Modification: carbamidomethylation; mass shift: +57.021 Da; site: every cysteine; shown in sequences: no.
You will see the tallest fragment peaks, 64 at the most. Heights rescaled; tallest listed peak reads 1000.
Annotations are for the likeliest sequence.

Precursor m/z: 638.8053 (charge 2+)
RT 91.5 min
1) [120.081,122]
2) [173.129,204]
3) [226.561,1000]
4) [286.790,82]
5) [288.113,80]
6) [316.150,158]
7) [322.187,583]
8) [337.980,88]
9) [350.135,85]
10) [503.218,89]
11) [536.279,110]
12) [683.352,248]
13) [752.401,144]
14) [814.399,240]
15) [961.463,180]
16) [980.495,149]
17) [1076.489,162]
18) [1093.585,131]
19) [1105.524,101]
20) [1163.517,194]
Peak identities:
- y_2, 322.187
- y_4, 536.279
- y_5, 683.352
- y_6, 814.399
- y_7, 961.463
- y_8, 1076.489
- y_9, 1163.517
- b_3, 316.150
- a_2, 173.129
- int SDF, 350.135
- immonium F, 120.081
Shortlist: {"ISDFMFVDFR": "99%"}
Chemical formula: C60H85N13O16S; Theoretical neutral mass: 1275.5958 Da; Precursor error: +0.2 ppm; Backbone bonds with an ion: 7 of 9; Species: Fervidobacterium gondwanense; Measured neutral mass: 1275.596 Da; Residues whose order the peaks leave open: V7-D8, F9-R10

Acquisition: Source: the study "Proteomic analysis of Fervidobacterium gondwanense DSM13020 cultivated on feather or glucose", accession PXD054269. Derived from Fervidobacterium gondwanense DSM 13020. Experimental condition: strain: DSM 13020; genome: CP126501. The enzyme used for digestion was trypsin. Tandem mass spectra were obtained on Orbitrap Exploris 480.